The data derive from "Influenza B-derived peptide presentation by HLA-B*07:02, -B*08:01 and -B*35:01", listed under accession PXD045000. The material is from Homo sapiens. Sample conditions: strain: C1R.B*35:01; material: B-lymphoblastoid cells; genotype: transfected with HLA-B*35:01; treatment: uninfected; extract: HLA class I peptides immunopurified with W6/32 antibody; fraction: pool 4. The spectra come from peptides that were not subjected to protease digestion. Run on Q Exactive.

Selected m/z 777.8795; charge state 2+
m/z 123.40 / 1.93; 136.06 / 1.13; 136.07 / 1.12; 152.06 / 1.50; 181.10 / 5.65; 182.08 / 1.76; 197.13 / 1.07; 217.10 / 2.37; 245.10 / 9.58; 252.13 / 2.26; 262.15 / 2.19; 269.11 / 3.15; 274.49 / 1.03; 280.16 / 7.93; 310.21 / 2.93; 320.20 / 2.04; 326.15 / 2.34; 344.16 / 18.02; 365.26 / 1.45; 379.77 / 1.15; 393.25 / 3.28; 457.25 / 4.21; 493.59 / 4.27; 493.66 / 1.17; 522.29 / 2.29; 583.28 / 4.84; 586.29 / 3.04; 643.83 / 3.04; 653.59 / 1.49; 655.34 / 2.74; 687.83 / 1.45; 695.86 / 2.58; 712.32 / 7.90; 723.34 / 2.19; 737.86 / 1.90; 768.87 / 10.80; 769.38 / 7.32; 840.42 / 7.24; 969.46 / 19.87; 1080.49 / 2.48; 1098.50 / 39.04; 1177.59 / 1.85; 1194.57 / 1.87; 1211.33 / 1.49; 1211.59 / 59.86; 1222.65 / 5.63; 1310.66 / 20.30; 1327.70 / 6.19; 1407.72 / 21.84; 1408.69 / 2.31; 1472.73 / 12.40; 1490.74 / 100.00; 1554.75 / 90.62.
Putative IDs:
#1 M(ox)PVLEEKERSASY [99%]
Monoisotopic mass: 1553.7396 Da | Error: +3.1 ppm | Cleavages seen: 10 of 12 | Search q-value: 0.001 | Measured neutral mass: 1553.744 Da | Residues the ladder does not order: R9-A11
Fragment annotation: precursor at 1554.75, y10 at 1211.59, y9 at 1098.50, y12 at 1407.72, y11 at 1310.66, y8 at 969.46, b3 at 344.16, precursor-18(2+) at 768.87, b2 at 245.10, b3-64 at 280.16, y6 at 712.32, precursor-17(2+) at 769.38, y7 at 840.42, b2-64 at 181.10, b11-64 at 1222.65, y5 at 583.28, b4 at 457.25, b4-64 at 393.25, y2 at 269.11, b5 at 586.29, b11(2+) at 643.83, int(PVL) at 310.21, y12-17(2+) at 695.86, y9-18 at 1080.49, a2 at 217.10, b3-18 at 326.15, b5-64 at 522.29, y10-17 at 1194.57, y1 at 182.08, Imm-Y at 136.07, int(PV) at 197.13